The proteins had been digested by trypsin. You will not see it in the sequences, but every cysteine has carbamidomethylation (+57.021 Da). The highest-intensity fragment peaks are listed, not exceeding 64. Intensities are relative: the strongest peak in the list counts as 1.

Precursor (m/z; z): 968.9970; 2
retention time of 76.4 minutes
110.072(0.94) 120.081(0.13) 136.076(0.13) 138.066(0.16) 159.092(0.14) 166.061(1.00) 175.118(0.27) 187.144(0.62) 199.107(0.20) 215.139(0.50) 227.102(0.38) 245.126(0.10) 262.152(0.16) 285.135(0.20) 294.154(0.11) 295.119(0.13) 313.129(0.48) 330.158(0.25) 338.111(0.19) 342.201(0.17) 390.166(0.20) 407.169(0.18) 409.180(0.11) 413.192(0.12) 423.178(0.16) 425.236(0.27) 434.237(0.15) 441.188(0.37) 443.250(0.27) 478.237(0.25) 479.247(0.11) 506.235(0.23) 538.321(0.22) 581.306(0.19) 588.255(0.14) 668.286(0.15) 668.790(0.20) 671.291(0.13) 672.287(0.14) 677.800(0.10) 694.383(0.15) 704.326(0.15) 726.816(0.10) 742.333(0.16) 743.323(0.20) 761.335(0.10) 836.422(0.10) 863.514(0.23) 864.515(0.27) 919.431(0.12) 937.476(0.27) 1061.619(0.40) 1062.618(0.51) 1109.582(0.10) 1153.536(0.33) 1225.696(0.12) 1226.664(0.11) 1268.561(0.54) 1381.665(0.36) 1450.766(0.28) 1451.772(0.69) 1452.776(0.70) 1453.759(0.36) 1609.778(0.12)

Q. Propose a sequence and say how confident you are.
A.
1. TLLDLLDSENELFTASR	secure

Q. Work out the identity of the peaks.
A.
120.081	immonium F
175.118	y1+
187.144	a2+
215.139	b2+
245.126	y2-NH3+
262.152	y2+
342.201	LLD internal
425.236	b4-H2O+
434.237	y4+
443.250	b4+
538.321	b5-H2O+
581.306	y5+
694.383	y6+
937.476	y8+
1153.536	y10+
1268.561	y11+
1381.665	y12+
1609.778	y14+

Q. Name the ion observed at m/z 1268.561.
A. m/z: 1268.561 | Ion: y11+ | Description: the last 11 residues (DSENELFTASR), charge 1+

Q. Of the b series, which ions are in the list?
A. b2 and b4.

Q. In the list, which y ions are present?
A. y1, y2, y4, y5, y6, y8, y10, y11, y12 and y14.